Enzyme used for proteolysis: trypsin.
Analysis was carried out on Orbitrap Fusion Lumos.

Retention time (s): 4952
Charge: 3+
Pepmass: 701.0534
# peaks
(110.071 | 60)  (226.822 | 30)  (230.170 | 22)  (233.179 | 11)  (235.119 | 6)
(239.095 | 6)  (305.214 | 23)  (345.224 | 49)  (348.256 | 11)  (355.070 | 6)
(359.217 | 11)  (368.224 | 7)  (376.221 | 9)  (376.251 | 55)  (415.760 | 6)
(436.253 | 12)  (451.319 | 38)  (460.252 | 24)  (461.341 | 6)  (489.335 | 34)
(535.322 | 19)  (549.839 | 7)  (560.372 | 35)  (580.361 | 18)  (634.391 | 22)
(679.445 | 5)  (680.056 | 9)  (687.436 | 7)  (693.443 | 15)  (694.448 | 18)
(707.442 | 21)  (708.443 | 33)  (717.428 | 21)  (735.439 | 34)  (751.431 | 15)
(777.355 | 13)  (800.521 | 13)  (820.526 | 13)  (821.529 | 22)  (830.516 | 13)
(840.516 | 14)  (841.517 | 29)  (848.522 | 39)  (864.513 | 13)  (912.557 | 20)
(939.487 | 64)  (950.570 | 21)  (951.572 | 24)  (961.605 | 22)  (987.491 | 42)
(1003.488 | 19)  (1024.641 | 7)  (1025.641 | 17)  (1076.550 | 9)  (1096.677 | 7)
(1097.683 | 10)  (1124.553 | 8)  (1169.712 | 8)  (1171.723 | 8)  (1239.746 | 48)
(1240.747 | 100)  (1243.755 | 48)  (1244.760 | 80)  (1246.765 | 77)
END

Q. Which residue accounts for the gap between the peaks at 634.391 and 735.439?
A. A difference of 101.048 is observed; it matches threonine (T), residue mass 101.048.

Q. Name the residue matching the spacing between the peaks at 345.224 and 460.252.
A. For a gap of 115.028, the match is aspartate (D), with residue mass 115.027.

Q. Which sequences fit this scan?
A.
- [TMTpro]-MVVTLIHPIAM[Oxidation]DDGLR, probability 98%

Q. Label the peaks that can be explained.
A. imm H at 110.071, whole tag at 305.214, y3 at 345.224, b1 at 436.253, y4 at 460.252, b2 at 535.322, b7 2+ at 549.839, b3 at 634.391, a4 at 707.442, b4-H2O at 717.428, b4 at 735.439, a5 at 820.526, b5-H2O at 830.516, b5 at 848.522, y9-CH4SO at 939.487, b6 at 961.605, y9 at 1003.488, y10-CH4SO at 1076.550

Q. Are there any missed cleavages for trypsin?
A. Zero.